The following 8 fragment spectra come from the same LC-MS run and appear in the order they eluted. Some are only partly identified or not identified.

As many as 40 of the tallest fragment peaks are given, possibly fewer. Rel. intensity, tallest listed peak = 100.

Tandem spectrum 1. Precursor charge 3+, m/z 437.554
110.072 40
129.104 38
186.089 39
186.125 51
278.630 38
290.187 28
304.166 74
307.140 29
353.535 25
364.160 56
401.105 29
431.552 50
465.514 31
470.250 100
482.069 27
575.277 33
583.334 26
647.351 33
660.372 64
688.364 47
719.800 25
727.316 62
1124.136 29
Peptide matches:
#1 QRGAGLGGGHDER isolated at M+1, 90%
Annotation:
| m/z | ion |
|---|---|
| 110.072 | imm H |
| 186.089 | GAG internal |
| 278.630 | y4^2+ |
| 304.166 | y2 |
| 307.140 | y5^2+ |
| 364.160 | y7^2+ |
| 470.250 | b5 |
| 583.334 | b6 |
| 727.316 | y7 |

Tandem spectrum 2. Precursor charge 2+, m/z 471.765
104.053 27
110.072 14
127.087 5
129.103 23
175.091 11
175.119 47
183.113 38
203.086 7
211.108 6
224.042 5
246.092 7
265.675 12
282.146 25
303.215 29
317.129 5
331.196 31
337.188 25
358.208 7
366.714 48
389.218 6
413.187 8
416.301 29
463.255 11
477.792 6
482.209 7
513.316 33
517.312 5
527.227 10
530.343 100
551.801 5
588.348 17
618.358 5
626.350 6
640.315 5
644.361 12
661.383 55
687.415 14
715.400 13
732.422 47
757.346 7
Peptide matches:
#1 (-18.01)-EVAMNIKR, 75%
Annotation:
| m/z | ion |
|---|---|
| 104.053 | imm M |
| 175.091 | AM-28 internal |
| 175.119 | y1 |
| 183.113 | a2 |
| 203.086 | AM internal |
| 211.108 | b2 |
| 246.092 | MN internal |
| 265.675 | y4^2+ |
| 282.146 | b3 |
| 303.215 | y2 |
| 317.129 | AMN internal |
| 331.196 | y5^2+ |
| 366.714 | y6^2+ |
| 413.187 | b4 |
| 416.301 | y3 |
| 463.255 | precursor-17^2+ |
| 513.316 | y4-17 |
| 527.227 | b5 |
| 530.343 | y4 |
| 640.315 | b6 |
| 644.361 | y5-17 |
| 661.383 | y5 |
| 715.400 | y6-17 |
| 732.422 | y6 |

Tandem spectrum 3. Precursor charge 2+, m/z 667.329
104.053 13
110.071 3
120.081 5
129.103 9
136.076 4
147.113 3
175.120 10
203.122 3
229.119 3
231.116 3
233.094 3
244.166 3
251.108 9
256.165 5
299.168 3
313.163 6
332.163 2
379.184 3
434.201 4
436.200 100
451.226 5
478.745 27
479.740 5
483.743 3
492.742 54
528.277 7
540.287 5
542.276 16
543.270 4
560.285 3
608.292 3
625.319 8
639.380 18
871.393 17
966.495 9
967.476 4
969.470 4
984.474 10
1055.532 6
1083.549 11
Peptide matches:
#1 ARYPHMDIVMT, 65%
Annotation:
| m/z | ion |
|---|---|
| 104.053 | imm M |
| 110.071 | imm H |
| 136.076 | imm Y |
| 203.122 | VM-28 internal |
| 229.119 | DI internal |
| 231.116 | VM internal |
| 233.094 | y2-18 |
| 251.108 | y2 |
| 313.163 | b5^2+ |
| 332.163 | y3-18 |
| 436.200 | b7^2+ |
| 483.743 | b8-18^2+ |
| 492.742 | b8^2+ |
| 542.276 | b9^2+ |
| 560.285 | y5-18 |
| 608.292 | b5-17 |
| 625.319 | b5 |
| 871.393 | b7 |
| 984.474 | b8 |
| 1083.549 | b9 |

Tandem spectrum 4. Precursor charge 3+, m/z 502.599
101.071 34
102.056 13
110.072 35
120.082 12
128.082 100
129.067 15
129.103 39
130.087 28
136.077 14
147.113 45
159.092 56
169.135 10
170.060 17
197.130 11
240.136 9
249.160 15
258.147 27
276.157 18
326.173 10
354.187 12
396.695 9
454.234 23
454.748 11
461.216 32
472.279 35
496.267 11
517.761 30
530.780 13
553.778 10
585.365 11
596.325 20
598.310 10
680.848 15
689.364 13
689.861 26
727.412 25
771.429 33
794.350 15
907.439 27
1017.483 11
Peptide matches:
#1 GAWLST(-18.01)HGELPVEK, 80%
#2 GAWLS(-18.01)THGELPVEK, 5%
Same sequence; the site is what is uncertain.
Annotation, taking the likeliest candidate:
| m/z | ion |
|---|---|
| 101.071 | a2 |
| 102.056 | imm E |
| 110.072 | imm H |
| 129.067 | b2 |
| 129.103 | y1-18 |
| 130.087 | y1-17 |
| 147.113 | y1 |
| 159.092 | imm W |
| 169.135 | PV-28 internal |
| 197.130 | PV internal |
| 258.147 | y2-18 |
| 276.157 | y2 |
| 326.173 | PVE internal |
| 396.695 | b8^2+ |
| 454.748 | y8^2+ |
| 461.216 | b9^2+ |
| 472.279 | y4 |
| 496.267 | y9^2+ |
| 517.761 | b10^2+ |
| 530.780 | y10-18^2+ |
| 585.365 | y5 |
| 596.325 | y11^2+ |
| 680.848 | y12-17^2+ |
| 689.364 | y12^2+ |
| 771.429 | y7 |

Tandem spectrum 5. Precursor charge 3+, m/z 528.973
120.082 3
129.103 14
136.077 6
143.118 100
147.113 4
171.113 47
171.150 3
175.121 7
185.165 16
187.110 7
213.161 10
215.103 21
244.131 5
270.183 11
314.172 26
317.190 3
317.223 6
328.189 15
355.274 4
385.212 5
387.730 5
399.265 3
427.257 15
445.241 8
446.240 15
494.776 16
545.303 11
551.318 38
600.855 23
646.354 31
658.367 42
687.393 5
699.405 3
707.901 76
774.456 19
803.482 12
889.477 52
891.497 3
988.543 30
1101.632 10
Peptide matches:
#1 AVVDVLT(+27.99)AKTLEAAR, 45%
#2 AVVDVLTAKT(+27.99)LEAAR, 45%
Same sequence; the site is what is uncertain.
Annotation, taking the likeliest candidate:
| m/z | ion |
|---|---|
| 143.118 | a2 |
| 171.113 | b2 |
| 175.121 | y1 |
| 185.165 | VL-28 internal |
| 187.110 | VD-28 internal |
| 213.161 | VL internal |
| 215.103 | VD internal |
| 270.183 | b3 |
| 314.172 | VVD internal |
| 317.190 | y3 |
| 328.189 | DVL internal |
| 385.212 | b4 |
| 427.257 | VDVL internal |
| 446.240 | y4 |
| 494.776 | y9^2+ |
| 551.318 | y10^2+ |
| 600.855 | y11^2+ |
| 658.367 | y12^2+ |
| 707.901 | y13^2+ |
| 988.543 | y9 |
| 1101.632 | y10 |

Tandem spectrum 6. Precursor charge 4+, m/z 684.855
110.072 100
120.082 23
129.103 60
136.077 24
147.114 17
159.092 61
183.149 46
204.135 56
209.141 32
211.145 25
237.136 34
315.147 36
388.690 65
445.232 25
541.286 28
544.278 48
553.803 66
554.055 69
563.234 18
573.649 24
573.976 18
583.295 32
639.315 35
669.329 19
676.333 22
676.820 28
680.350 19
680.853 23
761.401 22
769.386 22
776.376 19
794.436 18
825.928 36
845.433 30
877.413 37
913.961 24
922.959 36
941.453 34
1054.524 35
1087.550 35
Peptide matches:
#1 HVDSTVHLFEKWGLPIWKDEN(+0.98)GK, 85%
Annotation:
| m/z | ion |
|---|---|
| 110.072 | imm H |
| 120.082 | imm F |
| 129.103 | y1-18 |
| 147.114 | y1 |
| 159.092 | imm W |
| 183.149 | LP-28 internal |
| 204.135 | y2 |
| 209.141 | a2 |
| 211.145 | LP internal |
| 237.136 | b2 |
| 388.690 | b7^2+ |
| 445.232 | b8^2+ |
| 544.278 | y9^2+ |
| 563.234 | y5 |
| 583.295 | b10^2+ |
| 639.315 | b6 |
| 680.350 | precursor-18^4+ |
| 776.376 | b7 |
| 877.413 | y7 |
| 1087.550 | y9 |

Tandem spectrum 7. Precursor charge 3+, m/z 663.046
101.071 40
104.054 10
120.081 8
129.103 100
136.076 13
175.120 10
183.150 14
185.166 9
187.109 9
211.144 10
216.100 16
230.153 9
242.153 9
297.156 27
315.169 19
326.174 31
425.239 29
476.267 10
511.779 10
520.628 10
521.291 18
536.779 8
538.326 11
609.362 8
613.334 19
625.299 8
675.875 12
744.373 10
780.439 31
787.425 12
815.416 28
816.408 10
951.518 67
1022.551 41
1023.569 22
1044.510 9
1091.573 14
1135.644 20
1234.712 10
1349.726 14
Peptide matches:
#1 VSQLPIDVIAPSHGVIWR, 99%
Annotation:
| m/z | ion |
|---|---|
| 101.071 | imm Q |
| 175.120 | y1 |
| 187.109 | b2 |
| 297.156 | b3-18 |
| 315.169 | b3 |
| 326.174 | PID internal |
| 425.239 | PIDV internal |
| 476.267 | y8^2+ |
| 511.779 | y9^2+ |
| 538.326 | PIDVI internal |
| 609.362 | PIDVIA internal |
| 613.334 | y5-17 |
| 780.439 | y14^2+ |
| 951.518 | y8 |
| 1022.551 | y9 |
| 1135.644 | y10 |
| 1234.712 | y11 |
| 1349.726 | y12 |

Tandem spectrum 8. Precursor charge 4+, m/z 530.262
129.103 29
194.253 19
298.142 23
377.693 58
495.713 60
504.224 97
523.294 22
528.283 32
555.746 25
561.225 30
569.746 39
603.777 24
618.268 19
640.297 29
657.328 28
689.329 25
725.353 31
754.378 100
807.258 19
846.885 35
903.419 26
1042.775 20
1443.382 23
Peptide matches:
#1 QALLDEAVEMLIPEAYFK with a calcium ion in place of two protons (+37.947 Da) (unlocalised), 40%
Annotation:
| m/z | ion |
|---|---|
| 129.103 | y1-18 |
| 298.142 | PEA internal |
| 377.693 | y6^2+ |
| 523.294 | b5-18 |
| 528.283 | y4 |
| 640.297 | y5-17 |
| 657.328 | y5 |
| 689.329 | y11^2+ |
| 754.378 | y6 |
| 846.885 | y14^2+ |
| 903.419 | y15^2+ |

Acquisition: Species sampled: Desulfofundulus sp. TPOSR. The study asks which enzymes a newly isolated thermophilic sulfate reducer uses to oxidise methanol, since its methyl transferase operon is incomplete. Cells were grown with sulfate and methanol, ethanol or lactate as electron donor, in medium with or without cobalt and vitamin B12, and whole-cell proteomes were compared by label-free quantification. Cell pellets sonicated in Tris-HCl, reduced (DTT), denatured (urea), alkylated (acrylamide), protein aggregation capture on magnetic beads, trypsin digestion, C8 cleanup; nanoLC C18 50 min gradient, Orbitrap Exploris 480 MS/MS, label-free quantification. Experimental condition: strain: TPOSR (DSM 110707); genome: GCF_011393055.1; material: cells; treatment: lactate (20 mM) as electron donor; time: mid-exponential phase. Digestion: trypsin. Spectra were acquired by HCD fragmentation; the instrument was Orbitrap Exploris 480.